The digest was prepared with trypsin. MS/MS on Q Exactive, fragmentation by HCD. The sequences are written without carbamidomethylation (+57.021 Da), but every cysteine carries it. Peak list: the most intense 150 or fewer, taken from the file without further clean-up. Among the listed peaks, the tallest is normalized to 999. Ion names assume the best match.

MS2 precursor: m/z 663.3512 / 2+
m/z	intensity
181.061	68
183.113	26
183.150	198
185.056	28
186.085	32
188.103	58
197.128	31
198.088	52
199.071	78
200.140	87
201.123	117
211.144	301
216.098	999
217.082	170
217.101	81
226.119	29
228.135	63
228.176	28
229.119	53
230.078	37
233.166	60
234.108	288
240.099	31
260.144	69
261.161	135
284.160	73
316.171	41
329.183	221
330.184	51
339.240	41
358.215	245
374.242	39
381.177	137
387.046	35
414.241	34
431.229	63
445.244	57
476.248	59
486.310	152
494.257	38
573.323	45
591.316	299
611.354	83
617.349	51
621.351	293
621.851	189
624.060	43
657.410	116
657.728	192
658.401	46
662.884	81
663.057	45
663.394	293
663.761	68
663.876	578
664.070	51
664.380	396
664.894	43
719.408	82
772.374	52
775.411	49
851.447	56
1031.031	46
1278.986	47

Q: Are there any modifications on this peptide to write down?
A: No modifications to list.

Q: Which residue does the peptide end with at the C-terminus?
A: Residue: glutamine (Q).

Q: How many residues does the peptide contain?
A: The peptide has 11 residues.

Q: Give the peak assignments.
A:
- 234.108: y2 +SQ
- 381.177: y3 +F
- 494.257: y4 +I
- 591.316: y5 +P
- 719.408: y6 +K
- 216.098: b2 +TN
- 329.183: b3 +L
- 476.248: b4 +F
- 217.082: y2-NH3
- 198.088: b2-H2O
- 199.071: b2-NH3
- 188.103: a2
- 183.150: int. PI-CO
- 200.140: int. NL-CO
- 211.144: int. PI
- 228.135: int. NL
- 233.166: int. LF-CO
- 260.144: int. MK
- 261.161: int. LF
- 339.240: int. KPI
- 358.215: int. PIF
- 445.244: int. PIFS
- 486.310: int. KPIF
- 217.101: b2 iso1
- 330.184: b3 iso1

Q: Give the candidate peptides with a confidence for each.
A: TNLFMKPIFSQ - high, 99%

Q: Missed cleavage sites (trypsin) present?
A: There are none.

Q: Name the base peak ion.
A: The ion b2 gives the peak at m/z 216.098; it corresponds to the first 2 residues (TN), charge 1+.